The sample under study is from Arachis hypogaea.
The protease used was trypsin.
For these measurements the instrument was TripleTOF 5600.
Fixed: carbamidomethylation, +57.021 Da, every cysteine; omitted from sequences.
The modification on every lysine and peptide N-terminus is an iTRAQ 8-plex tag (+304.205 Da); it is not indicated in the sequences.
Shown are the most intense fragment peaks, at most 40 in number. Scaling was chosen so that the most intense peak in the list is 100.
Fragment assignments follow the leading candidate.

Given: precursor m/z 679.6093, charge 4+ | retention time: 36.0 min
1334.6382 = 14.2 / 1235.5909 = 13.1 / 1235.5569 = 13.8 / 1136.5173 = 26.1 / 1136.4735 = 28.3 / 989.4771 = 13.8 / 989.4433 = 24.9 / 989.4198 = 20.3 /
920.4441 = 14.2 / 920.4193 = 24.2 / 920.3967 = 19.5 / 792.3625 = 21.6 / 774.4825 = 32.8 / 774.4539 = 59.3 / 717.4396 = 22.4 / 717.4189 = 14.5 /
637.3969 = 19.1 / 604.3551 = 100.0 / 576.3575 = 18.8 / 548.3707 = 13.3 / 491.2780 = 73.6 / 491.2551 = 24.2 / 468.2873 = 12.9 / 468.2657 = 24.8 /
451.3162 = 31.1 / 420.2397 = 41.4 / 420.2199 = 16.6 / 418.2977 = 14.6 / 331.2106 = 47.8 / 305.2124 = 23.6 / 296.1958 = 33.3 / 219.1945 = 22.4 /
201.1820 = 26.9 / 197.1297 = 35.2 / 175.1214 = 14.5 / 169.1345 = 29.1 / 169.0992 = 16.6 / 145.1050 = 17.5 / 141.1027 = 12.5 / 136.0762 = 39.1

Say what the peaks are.
mz,ion
175.12,y1 +R
331.21,y3 +VG
792.36,y7
920.42,y9 +GA
1136.52,y11 +SE
1235.56,y12 +V
1334.64,y13 +V
420.24,b1 +D
491.28,b2 +A
604.36,b3 +I
717.44,b4 +L
774.45,b5 +G
576.36,a3
169.13,int. PV-CO
197.13,int. PV
296.20,int. PVV
305.21,whole tag

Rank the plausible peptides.
DAILGVGSPAPVVVSEGANTMDVGR
Confidence: confident

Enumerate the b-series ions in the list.
b1, b2, b3, b4 and b5.

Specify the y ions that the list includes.
y1, y3, y7, y9, y11, y12 and y13.

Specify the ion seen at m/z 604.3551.
The ion b3 accounts for m/z 604.3551: the first 3 residues (DAI), charge 1+.